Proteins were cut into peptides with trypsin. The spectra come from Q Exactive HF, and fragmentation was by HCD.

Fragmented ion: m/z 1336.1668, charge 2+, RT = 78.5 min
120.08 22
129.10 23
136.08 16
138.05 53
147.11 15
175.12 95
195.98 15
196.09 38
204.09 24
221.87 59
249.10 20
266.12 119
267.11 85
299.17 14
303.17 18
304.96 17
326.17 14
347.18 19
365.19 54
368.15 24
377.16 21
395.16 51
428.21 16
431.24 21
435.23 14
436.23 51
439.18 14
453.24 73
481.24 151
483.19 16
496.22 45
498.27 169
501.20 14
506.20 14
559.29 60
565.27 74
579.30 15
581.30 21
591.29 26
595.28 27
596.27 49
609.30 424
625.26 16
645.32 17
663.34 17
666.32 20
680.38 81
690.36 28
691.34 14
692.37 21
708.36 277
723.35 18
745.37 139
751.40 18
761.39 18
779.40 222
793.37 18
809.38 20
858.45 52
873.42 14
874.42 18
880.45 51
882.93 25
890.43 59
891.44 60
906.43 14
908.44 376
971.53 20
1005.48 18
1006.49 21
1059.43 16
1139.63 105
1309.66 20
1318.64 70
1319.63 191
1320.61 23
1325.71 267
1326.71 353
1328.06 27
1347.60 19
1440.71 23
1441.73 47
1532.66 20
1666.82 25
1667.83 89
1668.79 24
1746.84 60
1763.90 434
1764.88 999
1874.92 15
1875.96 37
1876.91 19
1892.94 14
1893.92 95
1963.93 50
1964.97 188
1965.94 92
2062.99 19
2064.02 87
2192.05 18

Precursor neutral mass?
It is 2670.319 Da, since (m/z − 1.00728) × 2 gives that value.

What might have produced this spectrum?
LTEHQVAEPPEDWPALIWQQQR (0.99)

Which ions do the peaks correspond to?
m/z 175.12: y1
m/z 249.10: int(EH-H2O)
m/z 266.12: int(HQ)
m/z 267.11: int(EH)
m/z 299.17: int(QVA)
m/z 303.17: y2
m/z 326.17: b3-H2O
m/z 365.19: int(HQV)
m/z 368.15: int(TEH)
m/z 377.16: int(EHQ-H2O)
m/z 395.16: int(EHQ)
m/z 428.21: int(QVAE)
m/z 431.24: y3
m/z 436.23: int(HQVA)
m/z 453.24: a4
m/z 481.24: b4
m/z 496.22: int(TEHQ)
m/z 559.29: y4
m/z 581.30: a5
m/z 591.29: b5-H2O
m/z 609.30: b5
m/z 625.26: int(PPEDW)
m/z 690.36: b6-H2O
m/z 691.34: b6-NH3
m/z 708.36: b6
m/z 745.37: y5
m/z 751.40: a7
m/z 761.39: b7-H2O
m/z 779.40: b7
m/z 858.45: y6
m/z 880.45: a8
m/z 890.43: b8-H2O
m/z 891.44: b8-NH3
m/z 908.44: b8
m/z 971.53: y7
m/z 1139.63: y9
m/z 1325.71: y10
m/z 1326.71: y10 isotope
m/z 1440.71: y11
m/z 1666.82: y13
m/z 1746.84: y14-NH3
m/z 1763.90: y14
m/z 1874.92: y15-H2O
m/z 1892.94: y15
m/z 1963.93: y16

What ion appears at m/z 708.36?
The peak at m/z 708.36 comes from b6, that is, the first 6 residues (LTEHQV), charge 1+.

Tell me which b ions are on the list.
b4, b5, b6, b7 and b8.